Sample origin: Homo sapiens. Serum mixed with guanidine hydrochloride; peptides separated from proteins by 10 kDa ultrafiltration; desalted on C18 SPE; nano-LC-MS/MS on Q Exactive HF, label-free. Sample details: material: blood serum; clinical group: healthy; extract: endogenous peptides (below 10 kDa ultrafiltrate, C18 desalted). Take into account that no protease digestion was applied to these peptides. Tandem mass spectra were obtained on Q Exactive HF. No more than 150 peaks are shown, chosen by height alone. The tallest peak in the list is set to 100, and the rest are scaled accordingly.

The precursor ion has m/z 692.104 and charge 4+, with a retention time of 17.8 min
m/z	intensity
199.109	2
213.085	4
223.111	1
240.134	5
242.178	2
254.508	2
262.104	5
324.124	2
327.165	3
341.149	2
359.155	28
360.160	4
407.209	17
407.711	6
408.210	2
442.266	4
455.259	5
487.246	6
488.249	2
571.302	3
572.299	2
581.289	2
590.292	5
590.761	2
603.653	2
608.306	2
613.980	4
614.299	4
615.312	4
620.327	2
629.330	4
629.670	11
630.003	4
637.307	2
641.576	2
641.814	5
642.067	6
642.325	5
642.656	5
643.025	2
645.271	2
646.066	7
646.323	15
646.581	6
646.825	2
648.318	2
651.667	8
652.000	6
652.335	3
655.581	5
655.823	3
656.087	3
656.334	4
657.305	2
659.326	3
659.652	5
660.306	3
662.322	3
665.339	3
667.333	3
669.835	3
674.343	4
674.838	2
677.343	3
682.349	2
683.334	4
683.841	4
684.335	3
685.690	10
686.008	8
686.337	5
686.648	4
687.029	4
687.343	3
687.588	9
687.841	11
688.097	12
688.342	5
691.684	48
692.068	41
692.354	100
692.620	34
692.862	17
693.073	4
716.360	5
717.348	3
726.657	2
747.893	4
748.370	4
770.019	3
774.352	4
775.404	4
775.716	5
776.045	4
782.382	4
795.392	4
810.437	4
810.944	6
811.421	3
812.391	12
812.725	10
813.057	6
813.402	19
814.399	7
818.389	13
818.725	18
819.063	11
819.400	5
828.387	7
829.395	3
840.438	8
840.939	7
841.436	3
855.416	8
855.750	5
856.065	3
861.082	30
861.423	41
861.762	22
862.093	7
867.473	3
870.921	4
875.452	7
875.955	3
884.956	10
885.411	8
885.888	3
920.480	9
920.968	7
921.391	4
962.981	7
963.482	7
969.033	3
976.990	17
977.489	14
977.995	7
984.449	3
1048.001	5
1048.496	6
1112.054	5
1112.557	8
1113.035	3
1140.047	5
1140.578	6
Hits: {"AIKEEEEEKGKPRGEEIPTQKPDQ": "99%"}
Modified residues: none
Theoretical neutral mass: 2764.3879 Da
Intensity explained: 38%
Protein: cGMP-inhibited 3',5'-cyclic phosphodiesterase 3A (PDE3A, Q14432)
Species: Homo sapiens
Precursor neutral mass: 2764.387 Da
Fragment assignments:
861.423 → y22+++ isotope
861.082 → y22+++
359.155 → y3
861.762 → y22+++ 2nd isotope
813.402 → y7
818.725 → y21+++ isotope
976.990 → b17++
407.209 → y7++
977.489 → b17++ isotope
818.389 → y21+++
688.097 → p-NH3++++ isotope
687.841 → p-NH3++++
819.063 → y21+++ 2nd isotope
687.588 → p-H2O++++
651.667 → b17+++
840.438 → y15++
840.939 → y15++ isotope
862.093 → y22+++ 3rd isotope
977.995 → b17++ 2nd isotope
814.399 → y7 isotope
487.246 → y4
407.711 → y7++ isotope
652.000 → b17+++ isotope
688.342 → p-NH3++++ 2nd isotope
262.104 → y2
455.259 → internal-PTQK
819.400 → y21+++ 3rd isotope
716.360 → y6
683.334 → b6-NH3
795.392 → y7-H2O
747.893 → y13++
674.343 → y23++++
360.160 → y3 isotope
615.312 → y5
442.266 → b4
613.980 → b16+++
652.335 → b17+++ 2nd isotope
327.165 → internal-PTQ
841.436 → y15++ 2nd isotope
571.302 → b5
684.335 → b6-NH3 isotope
682.349 → b6-H2O
408.210 → y7++ 2nd isotope
341.149 → y3-H2O
488.249 → y4 isotope